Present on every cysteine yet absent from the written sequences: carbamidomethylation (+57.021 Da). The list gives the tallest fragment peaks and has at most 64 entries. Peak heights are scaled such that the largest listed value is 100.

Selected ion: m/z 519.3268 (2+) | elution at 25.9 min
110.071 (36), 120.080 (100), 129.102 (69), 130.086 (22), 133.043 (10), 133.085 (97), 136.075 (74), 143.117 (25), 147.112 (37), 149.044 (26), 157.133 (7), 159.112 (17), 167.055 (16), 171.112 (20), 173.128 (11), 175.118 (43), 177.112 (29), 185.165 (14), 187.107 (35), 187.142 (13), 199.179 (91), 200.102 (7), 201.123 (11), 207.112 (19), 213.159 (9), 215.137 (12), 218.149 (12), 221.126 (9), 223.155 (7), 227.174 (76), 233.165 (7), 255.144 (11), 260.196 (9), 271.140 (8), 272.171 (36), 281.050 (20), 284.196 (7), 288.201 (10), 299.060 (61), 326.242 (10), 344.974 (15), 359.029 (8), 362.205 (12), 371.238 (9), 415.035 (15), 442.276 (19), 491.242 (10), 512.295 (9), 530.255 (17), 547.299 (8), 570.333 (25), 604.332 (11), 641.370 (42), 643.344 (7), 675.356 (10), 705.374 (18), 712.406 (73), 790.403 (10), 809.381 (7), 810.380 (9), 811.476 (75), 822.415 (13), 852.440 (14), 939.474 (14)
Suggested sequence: LLVAAQAVPR, probability 99%
Chemical formula: C47H84N14O12 | Intensity explained: 33% | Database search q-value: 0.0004
Fragment annotation:
175.118: y1
272.171: y2
371.238: y3
442.276: y4
570.333: y5
641.370: y6
712.406: y7
811.476: y8
227.174: b2
326.242: b3
255.144: y2-NH3
199.179: a2
271.140: int. AAQ
284.196: int. LVA
Probably mixed in: VSFTIESGAK/2 at m/z 519.78, with y1 147.112, b2 187.107, y2 218.149, y4 362.205, y5 491.242, y7 705.374, y8 852.440, y9 939.474

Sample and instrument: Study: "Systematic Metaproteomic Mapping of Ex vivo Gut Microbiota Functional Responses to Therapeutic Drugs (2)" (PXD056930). Conditions of this sample: organism: human gut metagenome; material: feces (ex vivo cultured gut microbiota). Proteolytic enzyme: trypsin. MS instrument: Orbitrap Exploris 480 | fragmentation: HCD.